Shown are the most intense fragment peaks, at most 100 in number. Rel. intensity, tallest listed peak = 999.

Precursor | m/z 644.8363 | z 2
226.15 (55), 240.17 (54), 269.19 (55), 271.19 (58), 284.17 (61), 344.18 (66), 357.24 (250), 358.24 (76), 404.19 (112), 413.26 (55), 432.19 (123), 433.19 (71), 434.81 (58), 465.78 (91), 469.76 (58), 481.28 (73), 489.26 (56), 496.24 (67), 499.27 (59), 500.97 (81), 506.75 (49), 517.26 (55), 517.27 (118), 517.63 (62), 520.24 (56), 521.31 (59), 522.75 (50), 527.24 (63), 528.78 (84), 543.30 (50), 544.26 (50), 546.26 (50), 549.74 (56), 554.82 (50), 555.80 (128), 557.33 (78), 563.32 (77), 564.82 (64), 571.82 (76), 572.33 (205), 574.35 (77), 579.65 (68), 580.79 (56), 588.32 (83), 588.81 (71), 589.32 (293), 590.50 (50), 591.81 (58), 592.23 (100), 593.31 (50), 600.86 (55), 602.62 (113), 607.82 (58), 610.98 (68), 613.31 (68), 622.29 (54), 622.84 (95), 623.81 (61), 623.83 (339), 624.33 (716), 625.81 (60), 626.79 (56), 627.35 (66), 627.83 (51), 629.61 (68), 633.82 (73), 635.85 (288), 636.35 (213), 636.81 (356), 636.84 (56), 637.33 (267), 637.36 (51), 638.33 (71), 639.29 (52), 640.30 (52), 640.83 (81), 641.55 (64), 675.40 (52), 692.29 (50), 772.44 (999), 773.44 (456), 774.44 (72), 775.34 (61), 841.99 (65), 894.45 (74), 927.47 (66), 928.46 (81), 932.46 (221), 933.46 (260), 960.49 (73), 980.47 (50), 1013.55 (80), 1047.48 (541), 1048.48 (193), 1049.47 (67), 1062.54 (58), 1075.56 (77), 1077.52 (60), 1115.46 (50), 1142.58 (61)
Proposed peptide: LKDC(cam)PTGRITQ (firm)
Modified residues: carbamidomethylation on C4
Monoisotopic mass: 1287.6605 Da
Source protein: Recoverin (RCVRN, P35243)
Location: 36-46
Species: Homo sapiens
Fragment ions:
344.18 y3-17
357.24 b3
358.24 b3+i
489.26 a4
517.27 b4 or y4
557.33 y5-17
574.35 y5
588.32 y10(2+)
635.85 prec-18(2+)
636.81 prec-17(2+)
675.40 y6
772.44 y7
773.44 y7+i
928.46 b8
932.46 y8
1013.55 a9
1047.48 y9
1048.48 y9+i
1142.58 b10

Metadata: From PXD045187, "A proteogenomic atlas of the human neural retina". The sample material stems from Homo sapiens. Conditions of this sample: material: neural retina; clinical group: healthy (no visual impairment). Digestion of the proteins employed chymotrypsin. Mass spectrometer: timsTOF Pro 2. The fragment scans are low resolution (about ±0.5 m/z).